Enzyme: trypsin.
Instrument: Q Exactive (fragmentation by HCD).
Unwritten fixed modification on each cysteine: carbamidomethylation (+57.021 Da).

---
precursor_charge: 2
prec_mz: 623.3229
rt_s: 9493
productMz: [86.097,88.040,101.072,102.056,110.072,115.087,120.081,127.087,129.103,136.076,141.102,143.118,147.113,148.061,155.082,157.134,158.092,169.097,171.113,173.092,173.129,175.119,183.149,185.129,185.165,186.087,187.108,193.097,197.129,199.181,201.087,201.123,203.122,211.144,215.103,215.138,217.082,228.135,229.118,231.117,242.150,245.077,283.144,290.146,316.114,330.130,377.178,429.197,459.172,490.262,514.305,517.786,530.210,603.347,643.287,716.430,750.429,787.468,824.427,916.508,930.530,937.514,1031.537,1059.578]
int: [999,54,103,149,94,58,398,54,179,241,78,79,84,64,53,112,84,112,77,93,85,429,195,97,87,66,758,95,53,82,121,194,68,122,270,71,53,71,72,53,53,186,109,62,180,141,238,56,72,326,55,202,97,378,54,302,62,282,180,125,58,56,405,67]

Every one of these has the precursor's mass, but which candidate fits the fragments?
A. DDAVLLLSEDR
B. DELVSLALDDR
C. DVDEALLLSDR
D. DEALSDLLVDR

C fits best.

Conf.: secure
Annotated peaks: 175.119 is y1 | 290.146 is y2 | 377.178 is y3 | 490.262 is y4 | 603.347 is y5 | 716.430 is y6 | 787.468 is y7 | 916.508 is y8 | 1031.537 is y9 | 215.103 is b2 | 330.130 is b3 | 459.172 is b4 | 530.210 is b5 | 643.287 is b6 | 158.092 is y1-17 | 88.040 is a1 | 187.108 is a2 | 157.134 is int(AL-28) | 173.092 is int(EA-28) | 173.129 is int(LS-28) | 185.129 is int(AL) | 201.087 is int(EA) | 201.123 is int(LS) | 217.082 is int(DE-28) | 245.077 is int(DE) | 316.114 is int(DEA) | 429.197 is int(DEAL) | 86.097 is imm L/I | 102.056 is imm E